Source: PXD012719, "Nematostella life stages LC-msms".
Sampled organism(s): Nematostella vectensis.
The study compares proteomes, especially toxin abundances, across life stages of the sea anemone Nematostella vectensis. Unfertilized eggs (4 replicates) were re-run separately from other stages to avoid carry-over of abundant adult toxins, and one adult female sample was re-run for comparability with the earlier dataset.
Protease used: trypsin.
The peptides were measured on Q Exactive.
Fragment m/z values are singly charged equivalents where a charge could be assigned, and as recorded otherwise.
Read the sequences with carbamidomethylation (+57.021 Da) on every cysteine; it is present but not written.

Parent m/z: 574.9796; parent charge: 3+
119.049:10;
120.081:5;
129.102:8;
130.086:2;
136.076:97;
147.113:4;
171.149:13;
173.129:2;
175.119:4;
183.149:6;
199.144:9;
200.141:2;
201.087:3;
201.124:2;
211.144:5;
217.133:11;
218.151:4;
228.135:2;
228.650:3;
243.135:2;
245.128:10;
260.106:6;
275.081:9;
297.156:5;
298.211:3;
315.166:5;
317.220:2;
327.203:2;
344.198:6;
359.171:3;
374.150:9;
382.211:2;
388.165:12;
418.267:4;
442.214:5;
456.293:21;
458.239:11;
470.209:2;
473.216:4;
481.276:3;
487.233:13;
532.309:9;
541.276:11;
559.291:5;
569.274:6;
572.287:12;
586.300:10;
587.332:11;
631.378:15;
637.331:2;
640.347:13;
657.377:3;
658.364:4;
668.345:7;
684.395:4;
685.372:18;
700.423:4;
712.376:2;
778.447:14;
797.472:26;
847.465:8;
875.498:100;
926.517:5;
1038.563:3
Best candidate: VVVCNLYPFVNTVAK, probability 99%
Molecular formula: C80H127N19O21S
Calculated monoisotopic mass: 1721.9175 Da
Cleavages seen: 13 of 14
Taxon: Nematostella vectensis
Peak assignments:
y8 875.498
imm. Y 136.076
b6 685.372
y6 631.378
y7 778.447
a2 171.149
int. VCNL 487.233
int. CNL 388.165
b5 572.287
int. PF-CO 217.133
b4 458.239
int. PF 245.128
y5 532.309
int. VCN 374.150
b2 199.144
int. CN 275.081
y1-H2O 129.102
b6-NH3 668.345
int. PFV 344.198
int. VC 260.106
int. PFVNT 559.291
int. VNT-H2O 297.156
imm. F 120.081
int. VNT 315.166
y2 218.151
int. VVCN 473.216
y4 418.267
y1 147.113
b3 298.211
y9 1038.563
a6 657.377
y1-NH3 130.086
y2-NH3 201.124
int. NL 228.135
y3 317.220
y2-H2O 200.141